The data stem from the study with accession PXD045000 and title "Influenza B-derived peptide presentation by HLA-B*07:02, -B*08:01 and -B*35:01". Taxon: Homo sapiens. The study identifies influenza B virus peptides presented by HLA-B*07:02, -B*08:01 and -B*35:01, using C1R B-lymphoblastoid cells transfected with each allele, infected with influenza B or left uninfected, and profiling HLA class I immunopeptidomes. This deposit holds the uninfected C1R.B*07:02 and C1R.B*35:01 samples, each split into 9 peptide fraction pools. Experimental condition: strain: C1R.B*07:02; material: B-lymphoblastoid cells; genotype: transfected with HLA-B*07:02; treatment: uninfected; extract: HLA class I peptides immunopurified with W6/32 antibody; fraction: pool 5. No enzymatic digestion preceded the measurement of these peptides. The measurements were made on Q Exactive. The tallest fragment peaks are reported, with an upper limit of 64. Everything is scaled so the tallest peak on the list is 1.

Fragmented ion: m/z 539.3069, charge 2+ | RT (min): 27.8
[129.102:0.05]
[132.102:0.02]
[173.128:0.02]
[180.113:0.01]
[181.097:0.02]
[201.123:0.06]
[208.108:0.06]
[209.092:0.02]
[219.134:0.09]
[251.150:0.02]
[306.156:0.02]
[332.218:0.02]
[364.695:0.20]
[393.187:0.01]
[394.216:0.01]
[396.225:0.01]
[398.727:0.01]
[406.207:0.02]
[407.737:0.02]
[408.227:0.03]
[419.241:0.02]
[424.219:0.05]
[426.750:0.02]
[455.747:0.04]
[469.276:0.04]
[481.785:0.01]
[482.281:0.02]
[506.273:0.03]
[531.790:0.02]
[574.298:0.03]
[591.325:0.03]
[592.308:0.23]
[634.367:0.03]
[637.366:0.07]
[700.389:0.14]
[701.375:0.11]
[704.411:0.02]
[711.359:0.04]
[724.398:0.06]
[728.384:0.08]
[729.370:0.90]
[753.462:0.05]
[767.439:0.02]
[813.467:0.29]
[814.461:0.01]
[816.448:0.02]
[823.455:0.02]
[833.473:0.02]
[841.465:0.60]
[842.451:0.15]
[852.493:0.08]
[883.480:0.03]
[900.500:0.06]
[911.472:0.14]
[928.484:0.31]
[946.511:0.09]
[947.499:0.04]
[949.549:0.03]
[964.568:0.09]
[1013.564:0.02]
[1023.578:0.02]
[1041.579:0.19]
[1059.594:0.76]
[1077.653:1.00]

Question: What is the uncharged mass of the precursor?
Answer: Result 1076.599 Da; calc: (m/z − 1.00728) × 2.

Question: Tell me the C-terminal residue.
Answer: L/I, leucine or isoleucine.

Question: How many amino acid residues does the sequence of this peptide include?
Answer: 10 amino acid residues.

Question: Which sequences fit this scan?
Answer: QPKSPAHLSL - confident, 99%

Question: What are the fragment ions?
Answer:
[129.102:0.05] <n/a>
[132.102:0.02] <y1>
[173.128:0.02] <n/a>
[180.113:0.01] <n/a>
[181.097:0.02] <n/a>
[201.123:0.06] <y2-H2O>
[208.108:0.06] <b2-H2O>
[209.092:0.02] <b2-NH3>
[219.134:0.09] <y2>
[251.150:0.02] <internal HL>
[306.156:0.02] <internal PAH>
[332.218:0.02] <y3>
[364.695:0.20] <b7-H2O 2+>
[393.187:0.01] <internal SPAH>
[394.216:0.01] <n/a>
[396.225:0.01] <n/a>
[398.727:0.01] <n/a>
[406.207:0.02] <n/a>
[407.737:0.02] <n/a>
[408.227:0.03] <n/a>
[419.241:0.02] <internal PAHL>
[424.219:0.05] <b4-NH3>
[426.750:0.02] <y8 2+>
[455.747:0.04] <n/a>
[469.276:0.04] <y4>
[481.785:0.01] <n/a>
[482.281:0.02] <n/a>
[506.273:0.03] <internal PAHLS>
[531.790:0.02] <n/a>
[574.298:0.03] <n/a>
[591.325:0.03] <b6-H2O>
[592.308:0.23] <b6-NH3>
[634.367:0.03] <n/a>
[637.366:0.07] <y6>
[700.389:0.14] <n/a>
[701.375:0.11] <n/a>
[704.411:0.02] <n/a>
[711.359:0.04] <n/a>
[724.398:0.06] <y7>
[728.384:0.08] <b7-H2O>
[729.370:0.90] <b7-NH3>
[753.462:0.05] <n/a>
[767.439:0.02] <n/a>
[813.467:0.29] <n/a>
[814.461:0.01] <n/a>
[816.448:0.02] <n/a>
[823.455:0.02] <n/a>
[833.473:0.02] <n/a>
[841.465:0.60] <b8-H2O>
[842.451:0.15] <b8-NH3>
[852.493:0.08] <y8>
[883.480:0.03] <n/a>
[900.500:0.06] <n/a>
[911.472:0.14] <n/a>
[928.484:0.31] <n/a>
[946.511:0.09] <b9>
[947.499:0.04] <n/a>
[949.549:0.03] <y9>
[964.568:0.09] <n/a>
[1013.564:0.02] <n/a>
[1023.578:0.02] <n/a>
[1041.579:0.19] <n/a>
[1059.594:0.76] <n/a>
[1077.653:1.00] <n/a>

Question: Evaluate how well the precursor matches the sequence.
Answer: Calculated m/z 539.3062 implies an error of +1.3 ppm.

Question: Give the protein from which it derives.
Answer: Signal recognition particle subunit SRP72 (SRP72, O76094), residues 440 to 449.

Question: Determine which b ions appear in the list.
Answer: b9.

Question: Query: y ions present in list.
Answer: y1, y2, y3, y4, y6, y7, y8 and y9.